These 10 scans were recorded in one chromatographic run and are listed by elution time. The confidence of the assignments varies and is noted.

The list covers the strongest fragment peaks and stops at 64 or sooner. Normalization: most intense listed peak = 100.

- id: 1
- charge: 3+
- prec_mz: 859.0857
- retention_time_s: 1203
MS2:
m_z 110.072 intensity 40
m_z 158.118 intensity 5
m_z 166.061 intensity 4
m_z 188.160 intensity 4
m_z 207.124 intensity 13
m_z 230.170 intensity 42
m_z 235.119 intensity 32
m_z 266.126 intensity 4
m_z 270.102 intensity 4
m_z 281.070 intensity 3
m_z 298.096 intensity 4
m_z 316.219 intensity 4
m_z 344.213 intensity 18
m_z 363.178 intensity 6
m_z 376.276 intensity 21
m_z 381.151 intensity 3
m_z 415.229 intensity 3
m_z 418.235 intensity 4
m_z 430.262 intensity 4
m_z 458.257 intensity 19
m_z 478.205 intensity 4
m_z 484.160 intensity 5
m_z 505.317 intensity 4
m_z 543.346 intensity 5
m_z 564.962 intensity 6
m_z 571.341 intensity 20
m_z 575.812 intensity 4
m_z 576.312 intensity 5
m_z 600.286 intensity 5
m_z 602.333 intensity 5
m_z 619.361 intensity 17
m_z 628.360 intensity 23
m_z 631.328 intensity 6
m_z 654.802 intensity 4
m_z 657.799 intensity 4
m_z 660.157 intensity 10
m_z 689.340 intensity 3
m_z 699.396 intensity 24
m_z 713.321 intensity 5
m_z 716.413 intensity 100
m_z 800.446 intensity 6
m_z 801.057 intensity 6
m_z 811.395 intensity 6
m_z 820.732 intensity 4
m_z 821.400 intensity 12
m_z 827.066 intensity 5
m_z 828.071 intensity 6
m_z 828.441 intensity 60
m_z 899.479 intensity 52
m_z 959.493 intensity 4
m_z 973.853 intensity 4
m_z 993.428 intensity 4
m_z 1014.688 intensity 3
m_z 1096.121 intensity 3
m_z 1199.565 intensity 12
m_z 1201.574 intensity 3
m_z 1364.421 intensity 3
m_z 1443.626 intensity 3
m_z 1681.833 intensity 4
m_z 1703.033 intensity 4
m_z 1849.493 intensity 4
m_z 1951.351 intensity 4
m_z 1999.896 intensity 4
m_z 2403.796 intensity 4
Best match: [+229.1629]-NNLGAEAPHQN[+0.9840]GEC[+57.0215]HPNEK[+229.1629] (fairly confident, 90%)
Chemical formula: C101[13C]8H169N31[15N]2O37S; Calculated monoisotopic mass: 2574.2287 Da; Protein match: Heat shock protein 105 kDa (Hsph1, Q61699); Protein positions: 832-850; Taxon: Mus musculus
Matched peaks: 376.276 y1; 505.317 y2; 619.361 y3; 716.413 y4; 1199.565 y8; 600.286 y8^2+; 657.799 y9^2+; 344.213 b1; 458.257 b2; 571.341 b3; 628.360 b4; 699.396 b5; 828.441 b6; 899.479 b7; 631.328 b10^2+; 602.333 y3-17; 418.235 y5-18^2+; 713.321 y10-17^2+; 316.219 a1; 430.262 a2; 543.346 a3; 800.446 a6; 207.124 int(PH-28); 235.119 int(PH); 266.126 int(HQ); 270.102 int(C[+57.0215]H-28); 298.096 int(C[+57.0215]H); 363.178 int(PHQ); 381.151 int(HQN[+0.9840]); 478.205 int(PHQN[+0.9840]); 484.160 int(GEC[+57.0215]H); 110.072 Imm-H; 230.170 cleaved tag

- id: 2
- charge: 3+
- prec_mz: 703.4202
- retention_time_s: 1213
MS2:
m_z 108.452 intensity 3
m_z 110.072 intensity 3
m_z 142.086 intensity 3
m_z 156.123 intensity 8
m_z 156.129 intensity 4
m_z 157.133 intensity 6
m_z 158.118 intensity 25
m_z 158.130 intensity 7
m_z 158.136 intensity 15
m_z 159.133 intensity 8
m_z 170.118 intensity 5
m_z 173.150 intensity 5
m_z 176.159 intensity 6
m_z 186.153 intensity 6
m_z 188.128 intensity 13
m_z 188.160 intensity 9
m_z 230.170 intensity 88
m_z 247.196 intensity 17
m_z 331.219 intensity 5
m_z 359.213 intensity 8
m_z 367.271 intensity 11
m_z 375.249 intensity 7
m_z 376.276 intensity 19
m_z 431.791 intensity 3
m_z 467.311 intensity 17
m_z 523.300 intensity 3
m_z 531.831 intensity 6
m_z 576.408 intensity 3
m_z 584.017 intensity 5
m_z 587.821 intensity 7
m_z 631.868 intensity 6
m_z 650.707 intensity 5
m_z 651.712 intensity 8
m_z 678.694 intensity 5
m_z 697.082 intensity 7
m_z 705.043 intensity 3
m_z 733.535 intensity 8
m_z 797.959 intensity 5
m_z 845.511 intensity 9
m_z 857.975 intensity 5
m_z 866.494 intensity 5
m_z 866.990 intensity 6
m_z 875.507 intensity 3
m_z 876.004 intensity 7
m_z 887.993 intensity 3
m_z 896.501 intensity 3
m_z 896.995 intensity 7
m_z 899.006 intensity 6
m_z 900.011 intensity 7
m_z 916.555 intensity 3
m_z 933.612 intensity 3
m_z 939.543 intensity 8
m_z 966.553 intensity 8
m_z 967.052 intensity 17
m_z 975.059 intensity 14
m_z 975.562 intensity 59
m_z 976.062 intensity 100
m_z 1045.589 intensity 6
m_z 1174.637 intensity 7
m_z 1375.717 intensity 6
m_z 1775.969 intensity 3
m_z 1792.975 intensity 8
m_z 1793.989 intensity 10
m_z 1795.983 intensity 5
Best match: [+229.1629]-EK[+229.1629]EAEEAEK[+229.1629]K[+229.1629] as its M+1 isotope (confident, 99%)
Chemical formula: C81[13C]16H163N17[15N]4O29; Calculated monoisotopic mass: 2106.2344 Da; Protein match: RWD domain-containing protein 1 (Rwdd1, Q9CQK7); Protein positions: 130-139; Taxon: Mus musculus
Matched peaks: 376.276 y1; 733.535 y2; 367.271 y2^2+; 431.791 y3^2+; 933.612 y4; 467.311 y4^2+; 531.831 y5^2+; 631.868 y7^2+; 359.213 b1; 845.511 b3; 916.555 b4; 1045.589 b5; 523.300 b5^2+; 1174.637 b6; 587.821 b6^2+; 866.494 b9^2+; 857.975 b9-17^2+; 331.219 a1; 697.082 p-18^3+; 230.170 cleaved tag; 866.990 b9^2+ isotope

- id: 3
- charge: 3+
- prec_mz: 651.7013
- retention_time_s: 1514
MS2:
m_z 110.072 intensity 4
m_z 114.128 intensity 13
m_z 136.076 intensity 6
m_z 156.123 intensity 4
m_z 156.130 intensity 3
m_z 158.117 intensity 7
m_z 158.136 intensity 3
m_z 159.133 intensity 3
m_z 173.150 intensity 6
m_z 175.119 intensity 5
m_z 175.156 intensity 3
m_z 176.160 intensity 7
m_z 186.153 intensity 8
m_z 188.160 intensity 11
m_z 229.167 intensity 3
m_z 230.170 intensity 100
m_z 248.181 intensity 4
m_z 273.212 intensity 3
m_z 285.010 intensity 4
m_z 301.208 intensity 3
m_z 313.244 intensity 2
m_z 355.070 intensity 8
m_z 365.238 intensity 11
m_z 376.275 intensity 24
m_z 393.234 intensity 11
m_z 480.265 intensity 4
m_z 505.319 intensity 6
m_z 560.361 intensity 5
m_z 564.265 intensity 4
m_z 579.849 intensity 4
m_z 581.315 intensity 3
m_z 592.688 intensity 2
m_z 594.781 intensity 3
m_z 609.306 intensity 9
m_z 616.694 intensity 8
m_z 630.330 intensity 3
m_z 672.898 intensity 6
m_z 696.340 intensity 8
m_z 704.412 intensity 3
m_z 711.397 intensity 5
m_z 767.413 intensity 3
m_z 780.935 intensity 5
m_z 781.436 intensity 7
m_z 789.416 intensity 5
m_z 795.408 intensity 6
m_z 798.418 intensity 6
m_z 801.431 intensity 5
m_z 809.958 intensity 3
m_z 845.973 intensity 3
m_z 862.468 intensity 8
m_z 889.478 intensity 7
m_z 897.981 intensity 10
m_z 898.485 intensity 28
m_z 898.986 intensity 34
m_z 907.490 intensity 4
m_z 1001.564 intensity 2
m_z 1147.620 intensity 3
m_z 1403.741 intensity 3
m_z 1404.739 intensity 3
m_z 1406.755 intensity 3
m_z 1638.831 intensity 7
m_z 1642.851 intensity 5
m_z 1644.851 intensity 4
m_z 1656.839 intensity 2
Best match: [+229.1629]-YSESVK[+229.1629]D[-18.0106]AQEK[+229.1629] (fairly confident, 90%)
Chemical formula: C78[13C]12H144N17[15N]3O27; Calculated monoisotopic mass: 1952.0823 Da; Protein match: Tropomyosin beta chain (Tpm2, P58774); Protein positions: 60-70; Taxon: Mus musculus
Matched peaks: 376.275 y1; 505.319 y2; 704.412 y4; 801.431 y5; 579.849 y6^2+; 672.898 y8^2+; 780.935 y10^2+; 393.234 b1; 480.265 b2; 609.306 b3; 696.340 b4; 795.408 b5; 789.416 b10^2+; 365.238 a1; 581.315 a3; 767.413 a5; 136.076 Imm-Y; 230.170 cleaved tag; 781.436 y10^2+ isotope

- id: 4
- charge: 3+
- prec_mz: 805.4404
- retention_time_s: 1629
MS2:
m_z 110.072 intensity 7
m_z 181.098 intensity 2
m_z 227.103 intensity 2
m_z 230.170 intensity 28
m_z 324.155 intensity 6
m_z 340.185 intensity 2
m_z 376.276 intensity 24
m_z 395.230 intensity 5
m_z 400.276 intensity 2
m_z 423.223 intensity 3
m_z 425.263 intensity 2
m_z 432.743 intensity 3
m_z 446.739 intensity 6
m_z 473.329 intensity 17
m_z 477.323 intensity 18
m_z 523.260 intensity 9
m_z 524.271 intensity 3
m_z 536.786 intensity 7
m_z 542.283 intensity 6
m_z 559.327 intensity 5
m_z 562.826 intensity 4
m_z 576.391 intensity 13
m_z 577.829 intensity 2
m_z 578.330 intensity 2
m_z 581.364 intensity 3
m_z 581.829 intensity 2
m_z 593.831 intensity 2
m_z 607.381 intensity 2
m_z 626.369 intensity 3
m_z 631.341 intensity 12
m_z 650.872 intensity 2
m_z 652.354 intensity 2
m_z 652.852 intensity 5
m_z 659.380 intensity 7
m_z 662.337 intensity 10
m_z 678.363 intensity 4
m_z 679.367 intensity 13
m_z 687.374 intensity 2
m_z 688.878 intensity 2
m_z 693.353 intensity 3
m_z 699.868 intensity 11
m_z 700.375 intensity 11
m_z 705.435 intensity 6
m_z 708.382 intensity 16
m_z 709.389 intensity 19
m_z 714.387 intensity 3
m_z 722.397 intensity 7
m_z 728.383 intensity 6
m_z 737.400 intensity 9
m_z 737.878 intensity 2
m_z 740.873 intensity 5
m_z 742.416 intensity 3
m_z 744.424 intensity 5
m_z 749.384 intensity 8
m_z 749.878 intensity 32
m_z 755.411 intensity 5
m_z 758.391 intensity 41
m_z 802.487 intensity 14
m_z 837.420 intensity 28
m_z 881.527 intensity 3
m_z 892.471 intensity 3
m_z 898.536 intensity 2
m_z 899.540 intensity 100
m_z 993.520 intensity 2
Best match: [+229.1629]-TK[+100.0160]YDRPGRPDPPEVTK[+229.1629] (fairly confident, 90%)
Chemical formula: C101[13C]8H174N26[15N]2O33; Calculated monoisotopic mass: 2413.3007 Da; Protein match: Titin (Ttn, A2ASS6); Protein positions: 20180-20195; Taxon: Mus musculus
Matched peaks: 376.276 y1; 477.323 y2; 576.391 y3; 705.435 y4; 802.487 y5; 899.540 y6; 559.327 b2; 722.397 b3; 837.420 b4; 993.520 b5; 652.354 b8^2+; 758.391 b10^2+; 881.527 y6-18; 536.786 b6-18^2+; 749.384 b10-18^2+; 749.878 b10-17^2+; 227.103 int(PE); 324.155 int(PPE); 423.223 int(PPEV); 523.260 int(PGRPD); 524.271 int(PPEVT); 230.170 cleaved tag

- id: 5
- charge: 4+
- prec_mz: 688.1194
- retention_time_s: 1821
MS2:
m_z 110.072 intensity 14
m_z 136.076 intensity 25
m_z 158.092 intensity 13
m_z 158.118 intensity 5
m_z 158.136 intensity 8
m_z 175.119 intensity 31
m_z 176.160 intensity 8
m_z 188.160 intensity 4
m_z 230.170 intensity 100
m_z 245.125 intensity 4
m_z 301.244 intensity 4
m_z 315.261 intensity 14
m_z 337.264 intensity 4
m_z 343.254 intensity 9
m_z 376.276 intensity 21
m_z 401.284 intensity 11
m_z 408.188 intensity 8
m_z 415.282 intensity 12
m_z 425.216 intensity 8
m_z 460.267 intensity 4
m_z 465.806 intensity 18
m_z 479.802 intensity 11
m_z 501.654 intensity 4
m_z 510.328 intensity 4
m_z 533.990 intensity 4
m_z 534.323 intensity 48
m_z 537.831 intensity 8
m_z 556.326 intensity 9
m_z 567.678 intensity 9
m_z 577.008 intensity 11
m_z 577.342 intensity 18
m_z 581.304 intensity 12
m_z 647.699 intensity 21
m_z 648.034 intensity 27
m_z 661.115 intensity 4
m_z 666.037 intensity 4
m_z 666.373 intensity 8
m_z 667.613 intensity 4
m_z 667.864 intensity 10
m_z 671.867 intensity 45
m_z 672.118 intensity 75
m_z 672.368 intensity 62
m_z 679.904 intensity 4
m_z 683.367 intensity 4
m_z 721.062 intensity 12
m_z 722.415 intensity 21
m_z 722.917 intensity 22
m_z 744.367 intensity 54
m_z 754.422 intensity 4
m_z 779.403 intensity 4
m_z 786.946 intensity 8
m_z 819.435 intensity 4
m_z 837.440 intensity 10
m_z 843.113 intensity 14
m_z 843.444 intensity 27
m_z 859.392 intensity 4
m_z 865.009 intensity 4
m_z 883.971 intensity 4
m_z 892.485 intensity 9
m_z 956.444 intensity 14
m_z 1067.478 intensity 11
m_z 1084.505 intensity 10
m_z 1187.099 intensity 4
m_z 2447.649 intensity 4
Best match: [+229.1629]-IK[+229.1629]EEM[+15.9949]SK[+229.1629]DQPDYGVYSR as its M+1 isotope (confident, 99%)
Chemical formula: C112[13C]12H197N26[15N]3O38S; Calculated monoisotopic mass: 2747.4409 Da; Protein match: Dedicator of cytokinesis protein 2 (Dock2, Q8C3J5); Protein positions: 198-214; Taxon: Mus musculus
Matched peaks: 175.119 y1; 425.216 y3; 581.304 y5; 744.367 y6; 859.392 y7; 956.444 y8; 1084.505 y9; 343.254 b1; 415.282 b3^2+; 479.802 b4^2+; 158.092 y1-17; 245.125 y2-17; 408.188 y3-17; 1067.478 y9-17; 315.261 a1; 671.867 p-64^4+; 683.367 p-18^4+; 136.076 Imm-Y; 230.170 cleaved tag; 672.118 p-64^4+ isotope; 672.368 p-64^4+ 2nd isotope

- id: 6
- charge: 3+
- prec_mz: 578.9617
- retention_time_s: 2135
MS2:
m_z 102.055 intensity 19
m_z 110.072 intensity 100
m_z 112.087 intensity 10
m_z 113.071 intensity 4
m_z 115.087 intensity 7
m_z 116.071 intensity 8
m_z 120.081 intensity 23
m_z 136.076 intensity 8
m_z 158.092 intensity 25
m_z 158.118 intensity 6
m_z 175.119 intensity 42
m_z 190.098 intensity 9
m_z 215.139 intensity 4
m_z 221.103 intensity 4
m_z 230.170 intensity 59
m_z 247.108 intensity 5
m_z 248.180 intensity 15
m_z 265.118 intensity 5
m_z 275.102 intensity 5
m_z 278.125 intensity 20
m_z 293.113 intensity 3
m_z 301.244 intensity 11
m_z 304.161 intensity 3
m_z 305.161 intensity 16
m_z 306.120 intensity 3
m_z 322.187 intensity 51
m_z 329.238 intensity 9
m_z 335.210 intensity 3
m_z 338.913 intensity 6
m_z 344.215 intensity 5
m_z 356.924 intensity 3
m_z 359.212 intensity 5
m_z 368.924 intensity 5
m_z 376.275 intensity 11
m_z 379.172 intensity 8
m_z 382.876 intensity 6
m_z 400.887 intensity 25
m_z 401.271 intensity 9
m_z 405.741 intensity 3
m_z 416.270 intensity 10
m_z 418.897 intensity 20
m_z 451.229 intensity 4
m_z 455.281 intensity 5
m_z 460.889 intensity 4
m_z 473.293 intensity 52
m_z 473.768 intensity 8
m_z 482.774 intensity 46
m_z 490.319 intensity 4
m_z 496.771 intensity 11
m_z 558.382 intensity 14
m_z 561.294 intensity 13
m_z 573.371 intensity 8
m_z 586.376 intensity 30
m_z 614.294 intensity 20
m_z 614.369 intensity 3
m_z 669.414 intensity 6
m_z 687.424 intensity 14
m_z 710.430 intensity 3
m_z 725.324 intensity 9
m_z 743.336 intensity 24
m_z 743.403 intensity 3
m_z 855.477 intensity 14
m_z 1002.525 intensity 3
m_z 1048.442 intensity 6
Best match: [+229.1629]-VSGLTE[-18.0106]GHEYEFR (fairly confident, 85%)
Chemical formula: C75[13C]4H116N19[15N]O24; Calculated monoisotopic mass: 1733.8576 Da; Protein match: Titin (Ttn, A2ASS6); Protein positions: 23505-23517; Taxon: Mus musculus
Matched peaks: 175.119 y1; 322.187 y2; 451.229 y3; 614.294 y4; 743.336 y5; 1048.442 y8; 329.238 b1; 416.270 b2; 473.293 b3; 586.376 b4; 687.424 b5; 855.477 b7; 496.771 b8^2+; 561.294 b9^2+; 158.092 y1-17; 305.161 y2-17; 725.324 y5-18; 455.281 b3-18; 669.414 b5-18; 301.244 a1; 558.382 a4; 215.139 int(LT); 265.118 int(EY-28); 275.102 int(EY-18); 293.113 int(EY); 306.120 int(E[-18.0106]GH); 102.055 Imm-E; 110.072 Imm-H; 112.087 Imm-R-17; 120.081 Imm-F; 136.076 Imm-Y; 230.170 cleaved tag

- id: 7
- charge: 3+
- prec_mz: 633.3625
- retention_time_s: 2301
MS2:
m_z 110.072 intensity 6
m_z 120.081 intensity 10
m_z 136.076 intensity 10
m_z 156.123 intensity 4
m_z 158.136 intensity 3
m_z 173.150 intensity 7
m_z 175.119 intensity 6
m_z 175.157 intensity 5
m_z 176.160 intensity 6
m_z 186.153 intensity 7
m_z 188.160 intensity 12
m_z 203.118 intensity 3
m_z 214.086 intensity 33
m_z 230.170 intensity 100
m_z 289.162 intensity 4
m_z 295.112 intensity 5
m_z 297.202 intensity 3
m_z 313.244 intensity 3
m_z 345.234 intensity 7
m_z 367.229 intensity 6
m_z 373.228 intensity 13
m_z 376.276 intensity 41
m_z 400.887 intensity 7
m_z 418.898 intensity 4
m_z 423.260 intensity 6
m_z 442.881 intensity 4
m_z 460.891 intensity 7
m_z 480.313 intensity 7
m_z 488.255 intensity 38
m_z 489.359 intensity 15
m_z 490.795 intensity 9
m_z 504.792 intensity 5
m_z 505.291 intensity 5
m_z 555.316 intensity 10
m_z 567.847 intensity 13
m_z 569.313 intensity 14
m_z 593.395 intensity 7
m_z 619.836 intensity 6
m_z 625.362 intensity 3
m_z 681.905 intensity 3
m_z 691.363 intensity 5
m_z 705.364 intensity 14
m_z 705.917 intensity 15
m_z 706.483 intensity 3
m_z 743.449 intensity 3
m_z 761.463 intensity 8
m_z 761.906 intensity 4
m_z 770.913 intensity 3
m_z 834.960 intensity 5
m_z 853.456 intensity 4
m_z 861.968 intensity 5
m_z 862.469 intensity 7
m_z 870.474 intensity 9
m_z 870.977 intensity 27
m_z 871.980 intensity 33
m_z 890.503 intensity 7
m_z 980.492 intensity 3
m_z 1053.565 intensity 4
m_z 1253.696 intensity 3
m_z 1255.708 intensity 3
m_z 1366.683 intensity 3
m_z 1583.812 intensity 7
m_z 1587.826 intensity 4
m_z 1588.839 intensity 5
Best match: [+229.1629]-E[+14.0157]DK[+229.1629]YEEE[+14.0157]IK[+229.1629] (tentative, 45%); else [+229.1629]-E[+14.0157]DK[+229.1629]YEE[+14.0157]EIK[+229.1629] (tentative, 40%)
The peaks do not settle the modification site.
Matched peaks under the best match: 376.276 y1; 489.359 y2; 761.463 y4; 890.503 y5; 1053.565 y6; 705.917 y7^2+; 373.228 b1; 488.255 b2; 423.260 b3^2+; 504.792 b4^2+; 569.313 b5^2+; 705.364 b7^2+; 761.906 b8^2+; 743.449 y4-18; 345.234 a1; 136.076 Imm-Y; 230.170 cleaved tag; 505.291 b4^2+ isotope

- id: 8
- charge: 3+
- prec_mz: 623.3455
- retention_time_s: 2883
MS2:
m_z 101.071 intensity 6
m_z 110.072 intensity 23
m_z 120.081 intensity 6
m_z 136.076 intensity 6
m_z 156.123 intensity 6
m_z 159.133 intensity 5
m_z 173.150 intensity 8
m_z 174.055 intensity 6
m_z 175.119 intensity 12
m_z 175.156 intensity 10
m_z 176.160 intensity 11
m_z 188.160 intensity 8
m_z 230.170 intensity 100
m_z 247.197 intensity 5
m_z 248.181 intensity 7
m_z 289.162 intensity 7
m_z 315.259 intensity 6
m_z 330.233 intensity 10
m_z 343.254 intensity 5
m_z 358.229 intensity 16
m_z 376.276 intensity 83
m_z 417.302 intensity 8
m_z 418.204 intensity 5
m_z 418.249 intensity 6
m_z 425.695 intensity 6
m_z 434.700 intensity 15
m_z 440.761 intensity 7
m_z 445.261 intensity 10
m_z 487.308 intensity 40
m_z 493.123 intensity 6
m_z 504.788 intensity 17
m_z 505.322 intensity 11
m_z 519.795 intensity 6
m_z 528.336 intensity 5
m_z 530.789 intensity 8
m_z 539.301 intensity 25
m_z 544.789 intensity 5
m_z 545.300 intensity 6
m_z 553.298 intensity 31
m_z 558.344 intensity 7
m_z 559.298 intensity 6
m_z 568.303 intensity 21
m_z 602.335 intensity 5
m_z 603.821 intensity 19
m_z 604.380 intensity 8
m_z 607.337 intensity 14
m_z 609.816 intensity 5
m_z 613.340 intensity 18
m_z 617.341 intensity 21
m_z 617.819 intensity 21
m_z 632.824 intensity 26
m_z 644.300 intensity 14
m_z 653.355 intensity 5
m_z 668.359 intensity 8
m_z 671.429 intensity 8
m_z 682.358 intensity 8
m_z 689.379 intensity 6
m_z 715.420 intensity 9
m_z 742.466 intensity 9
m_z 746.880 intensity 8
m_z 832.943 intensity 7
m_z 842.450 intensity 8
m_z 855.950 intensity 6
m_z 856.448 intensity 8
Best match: [+229.1629]-QSILAIQNEVEK[+229.1629] and a calcium ion in place of two protons (+37.947 Da), position not fixed by the fragments (fairly confident, 90%)
Protein match: Alpha-actinin-2 (Actn2, Q9JI91); Protein positions: 573-584; Taxon: Mus musculus
Matched peaks: 376.276 y1; 505.322 y2; 604.380 y3; 358.229 b1; 445.261 b2; 558.344 b3; 671.429 b4; 742.466 b5; 487.308 y2-18; 434.700 y5-17^2+; 330.233 a1; 617.341 p-18^3+; 101.071 Imm-Q; 230.170 cleaved tag

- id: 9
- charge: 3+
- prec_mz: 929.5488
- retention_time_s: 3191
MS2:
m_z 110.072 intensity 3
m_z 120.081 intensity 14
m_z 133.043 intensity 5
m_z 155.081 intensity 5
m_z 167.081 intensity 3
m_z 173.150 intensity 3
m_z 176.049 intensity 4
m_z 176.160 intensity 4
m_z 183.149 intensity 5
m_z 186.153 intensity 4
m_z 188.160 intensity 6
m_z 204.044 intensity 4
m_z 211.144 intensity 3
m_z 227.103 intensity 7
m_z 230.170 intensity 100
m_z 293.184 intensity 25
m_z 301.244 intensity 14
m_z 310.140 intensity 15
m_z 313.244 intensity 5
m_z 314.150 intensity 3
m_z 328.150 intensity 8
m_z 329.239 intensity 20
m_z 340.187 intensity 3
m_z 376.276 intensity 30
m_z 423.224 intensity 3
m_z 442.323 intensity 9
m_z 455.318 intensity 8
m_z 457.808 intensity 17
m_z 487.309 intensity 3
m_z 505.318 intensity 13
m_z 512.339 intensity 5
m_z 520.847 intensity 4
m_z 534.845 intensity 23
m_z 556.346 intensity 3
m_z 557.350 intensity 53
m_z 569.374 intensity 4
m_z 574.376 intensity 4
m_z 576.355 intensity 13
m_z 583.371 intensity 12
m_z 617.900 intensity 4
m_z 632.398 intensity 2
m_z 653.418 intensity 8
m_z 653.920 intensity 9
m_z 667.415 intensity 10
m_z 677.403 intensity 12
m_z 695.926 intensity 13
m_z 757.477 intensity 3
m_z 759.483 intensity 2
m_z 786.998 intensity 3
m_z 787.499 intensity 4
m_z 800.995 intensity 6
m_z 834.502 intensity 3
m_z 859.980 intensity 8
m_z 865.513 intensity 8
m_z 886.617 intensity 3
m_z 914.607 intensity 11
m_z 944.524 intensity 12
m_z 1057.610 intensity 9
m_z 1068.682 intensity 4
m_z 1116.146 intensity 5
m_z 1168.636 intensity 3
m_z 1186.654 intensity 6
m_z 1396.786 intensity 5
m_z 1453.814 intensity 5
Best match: [+229.1629]-VLDK[+229.1629]PGPPAGPLEIN[-17.0265]GLTAEK[+229.1629] (leaning, 70%)
Matched peaks: 376.276 y1; 505.318 y2; 576.355 y3; 677.403 y4; 944.524 y7; 1057.610 y8; 1186.654 y9; 1396.786 y11; 1453.814 y12; 859.980 y15^2+; 329.239 b1; 442.323 b2; 557.350 b3; 914.607 b4; 457.808 b4^2+; 1068.682 b6; 534.845 b6^2+; 583.371 b7^2+; 667.415 b9^2+; 695.926 b10^2+; 800.995 b12^2+; 865.513 b13^2+; 487.309 y2-18; 1168.636 y9-18; 301.244 a1; 886.617 a4; 155.081 int(PG); 183.149 int(PL-28); 211.144 int(PL); 340.187 int(PLE); 455.318 int(K[+229.1629]P); 512.339 int(K[+229.1629]PG); 230.170 cleaved tag

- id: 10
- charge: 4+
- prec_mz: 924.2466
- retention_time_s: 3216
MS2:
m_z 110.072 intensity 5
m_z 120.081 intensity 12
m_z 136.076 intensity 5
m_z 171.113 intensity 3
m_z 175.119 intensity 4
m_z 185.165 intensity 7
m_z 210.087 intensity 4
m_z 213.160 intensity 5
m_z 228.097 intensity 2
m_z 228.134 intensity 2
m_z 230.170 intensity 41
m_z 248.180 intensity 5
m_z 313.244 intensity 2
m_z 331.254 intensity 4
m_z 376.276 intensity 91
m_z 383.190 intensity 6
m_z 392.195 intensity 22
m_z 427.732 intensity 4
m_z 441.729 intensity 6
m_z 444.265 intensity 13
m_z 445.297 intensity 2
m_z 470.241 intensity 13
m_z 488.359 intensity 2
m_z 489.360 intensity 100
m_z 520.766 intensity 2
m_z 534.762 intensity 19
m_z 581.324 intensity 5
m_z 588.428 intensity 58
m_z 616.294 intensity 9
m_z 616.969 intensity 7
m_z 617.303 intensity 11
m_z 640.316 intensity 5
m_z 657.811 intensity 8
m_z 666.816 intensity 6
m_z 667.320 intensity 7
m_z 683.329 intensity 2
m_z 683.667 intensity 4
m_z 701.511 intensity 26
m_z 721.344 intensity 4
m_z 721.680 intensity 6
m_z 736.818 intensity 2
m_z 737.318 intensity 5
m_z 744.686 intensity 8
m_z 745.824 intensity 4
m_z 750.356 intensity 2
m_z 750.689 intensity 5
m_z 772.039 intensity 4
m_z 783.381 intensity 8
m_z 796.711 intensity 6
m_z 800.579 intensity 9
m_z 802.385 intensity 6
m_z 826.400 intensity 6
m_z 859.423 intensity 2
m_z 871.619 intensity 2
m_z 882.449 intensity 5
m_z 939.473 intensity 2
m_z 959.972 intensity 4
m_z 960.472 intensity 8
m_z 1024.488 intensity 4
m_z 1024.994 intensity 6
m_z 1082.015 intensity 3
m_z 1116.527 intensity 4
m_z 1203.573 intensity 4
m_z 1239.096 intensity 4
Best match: [+229.1629]-VDHSDVGEYTC[+57.0215]K[+229.1629]AEN[+0.9840]SVGAVASSAVLVIK[+229.1629] (leaning, 80%); else [+229.1629]-VDHSDVGEYTC[+57.0215]K[+229.1629]AENSVGAVASSAVLVIK[+229.1629] as its M+1 isotope (doubtful, 10%)
A deamidated peptide is hard to tell from a heavier isotope of the unmodified one.
Protein match: Titin (Ttn, A2ASS6); Protein positions: 7970-7998; Taxon: Mus musculus
Matched peaks under the best match: 376.276 y1; 489.360 y2; 588.428 y3; 701.511 y4; 800.579 y5; 871.619 y6; 444.265 b2; 581.324 b3; 783.381 b5; 392.195 b5^2+; 882.449 b6; 441.729 b6^2+; 939.473 b7; 470.241 b7^2+; 534.762 b8^2+; 616.294 b9^2+; 666.816 b10^2+; 383.190 b5-18^2+; 657.811 b10-18^2+; 171.113 int(AV); 185.165 int(VL-28); 213.160 int(VL); 228.134 int(VGA); 110.072 Imm-H; 136.076 Imm-Y; 230.170 cleaved tag; 667.320 b10^2+ isotope

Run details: Sample: Mus musculus. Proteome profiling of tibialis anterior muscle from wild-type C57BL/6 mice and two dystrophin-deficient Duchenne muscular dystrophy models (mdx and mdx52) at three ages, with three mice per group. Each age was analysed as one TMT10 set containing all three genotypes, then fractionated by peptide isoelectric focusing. Sample details: strain: C57BL/6 background; material: tibialis anterior muscle; health: mixed: healthy and Duchenne muscular dystrophy models; multiplexed genotypes: wild type, mdx, mdx52 (3 mice each); fraction: IEF fraction 65. For digestion, trypsin was used. Tandem mass spectra were obtained on Q Exactive by means of HCD fragmentation.